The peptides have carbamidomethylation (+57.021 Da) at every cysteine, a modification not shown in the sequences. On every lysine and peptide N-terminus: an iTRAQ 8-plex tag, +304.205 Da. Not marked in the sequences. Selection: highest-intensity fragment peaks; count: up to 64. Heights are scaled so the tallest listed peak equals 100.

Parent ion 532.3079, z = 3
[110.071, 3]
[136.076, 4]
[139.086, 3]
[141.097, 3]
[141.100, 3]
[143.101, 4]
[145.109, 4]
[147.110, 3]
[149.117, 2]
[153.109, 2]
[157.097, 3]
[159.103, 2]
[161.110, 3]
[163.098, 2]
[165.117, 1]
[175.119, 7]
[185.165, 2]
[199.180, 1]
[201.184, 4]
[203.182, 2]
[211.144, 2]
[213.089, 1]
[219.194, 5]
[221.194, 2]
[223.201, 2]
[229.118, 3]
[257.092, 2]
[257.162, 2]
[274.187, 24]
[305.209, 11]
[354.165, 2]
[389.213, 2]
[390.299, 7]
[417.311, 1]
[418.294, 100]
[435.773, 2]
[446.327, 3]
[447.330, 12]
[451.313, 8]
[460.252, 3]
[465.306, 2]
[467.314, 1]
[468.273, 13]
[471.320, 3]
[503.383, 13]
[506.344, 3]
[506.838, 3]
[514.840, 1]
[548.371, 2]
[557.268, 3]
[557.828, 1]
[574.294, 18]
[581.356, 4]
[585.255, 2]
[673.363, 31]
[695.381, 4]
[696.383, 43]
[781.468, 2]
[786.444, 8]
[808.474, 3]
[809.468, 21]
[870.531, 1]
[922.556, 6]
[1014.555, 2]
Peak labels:
| m/z | ion |
|---|---|
| 696.383 | b3 |
| 673.363 | y6 |
| 274.187 | y2 |
| 809.468 | b4 |
| 574.294 | y5 |
| 468.273 | b1 |
| 305.209 | tag ion |
| 786.444 | y7 |
| 175.119 | y1 |
| 922.556 | b5 |
| 136.076 | immonium Y |
| 581.356 | b2 |
| 460.252 | y4 |
| 557.268 | y5-NH3 |
| 229.118 | internal-LD |
| 389.213 | y3 |
| 1014.555 | y9 |
| 257.162 | y2-NH3 |
Putative IDs: {"YLDLIVNADVR": 0.99}
Modified residues: only the fixed ones; Elemental formula: C65[13C]7H119N18[15N]O21; Mass error: -0.9 ppm; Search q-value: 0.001; Protein's organism: Phaeodactylum tricornutum

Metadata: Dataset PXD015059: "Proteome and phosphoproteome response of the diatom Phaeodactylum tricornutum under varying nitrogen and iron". Origin (species): Phaeodactylum tricornutum. Recorded for this sample: material: cells. Digest: trypsin. Which instrument? LTQ Orbitrap Velos.